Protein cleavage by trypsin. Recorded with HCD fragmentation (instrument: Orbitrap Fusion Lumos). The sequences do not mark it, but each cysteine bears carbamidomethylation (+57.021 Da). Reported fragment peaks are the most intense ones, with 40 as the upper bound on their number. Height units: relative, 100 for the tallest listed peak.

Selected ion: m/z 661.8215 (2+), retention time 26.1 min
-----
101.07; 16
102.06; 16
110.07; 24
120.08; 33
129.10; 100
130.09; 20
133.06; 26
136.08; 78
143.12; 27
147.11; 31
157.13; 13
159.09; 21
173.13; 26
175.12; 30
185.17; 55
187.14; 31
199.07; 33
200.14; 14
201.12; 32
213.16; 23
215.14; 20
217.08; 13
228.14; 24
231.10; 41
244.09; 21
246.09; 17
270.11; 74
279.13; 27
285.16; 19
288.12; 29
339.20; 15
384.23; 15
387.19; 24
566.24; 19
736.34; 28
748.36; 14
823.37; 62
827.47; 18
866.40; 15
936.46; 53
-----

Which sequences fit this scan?
DTAVISGIGCSSR
Estimated confidence: very strong

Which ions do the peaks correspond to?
{"175.12": "y1", "566.24": "y5", "736.34": "y7", "823.37": "y8", "936.46": "y9", "217.08": "b2", "288.12": "b3", "387.19": "b4", "199.07": "b2-H2O", "270.11": "b3-H2O", "228.14": "GIG internal"}

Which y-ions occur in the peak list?
y1, y5, y7, y8 and y9.

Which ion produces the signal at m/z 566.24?
m/z 566.24 is labelled y5, which refers to the last 5 residues (GCSSR), charge 1+.